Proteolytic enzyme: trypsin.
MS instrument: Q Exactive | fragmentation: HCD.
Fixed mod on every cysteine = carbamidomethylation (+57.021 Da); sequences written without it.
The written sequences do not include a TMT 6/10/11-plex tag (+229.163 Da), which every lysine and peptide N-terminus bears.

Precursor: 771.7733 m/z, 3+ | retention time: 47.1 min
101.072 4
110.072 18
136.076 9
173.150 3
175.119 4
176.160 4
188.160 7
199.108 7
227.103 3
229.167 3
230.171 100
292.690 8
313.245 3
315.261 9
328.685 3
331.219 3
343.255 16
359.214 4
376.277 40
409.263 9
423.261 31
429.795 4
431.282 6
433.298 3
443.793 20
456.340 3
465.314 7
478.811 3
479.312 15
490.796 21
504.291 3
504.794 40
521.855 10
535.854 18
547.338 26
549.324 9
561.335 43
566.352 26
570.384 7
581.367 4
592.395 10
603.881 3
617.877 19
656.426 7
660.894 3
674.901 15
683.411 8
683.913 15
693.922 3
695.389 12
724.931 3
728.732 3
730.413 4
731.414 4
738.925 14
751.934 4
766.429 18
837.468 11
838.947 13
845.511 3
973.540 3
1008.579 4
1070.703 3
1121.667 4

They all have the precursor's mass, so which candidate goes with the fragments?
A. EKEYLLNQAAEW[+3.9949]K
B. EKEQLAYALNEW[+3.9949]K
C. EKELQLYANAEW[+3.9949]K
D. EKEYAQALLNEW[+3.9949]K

A = EKEYLLNQAAEW[+3.9949]K.

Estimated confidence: 0.90
Matched peaks: Imm-Q 101.072 | Imm-Y 136.076 | intact tag 230.171 | a(1)+ 331.219 | b(1)+ 359.214 | y(1)+ 376.277 | b(3)++ 423.261 | b(4)++ 504.794 | y(2)-NH3+ 549.324 | b(5)++ 561.335 | y(2)+ 566.352 | b(6)++ 617.877 | b(7)++ 674.901 | y(3)+ 695.389 | b(8)-NH3++ 730.413 | b(8)++ 738.925 | y(4)+ 766.429 | y(5)+ 837.468 | b(3)+ 845.511 | b(4)+ 1008.579 | b(5)+ 1121.667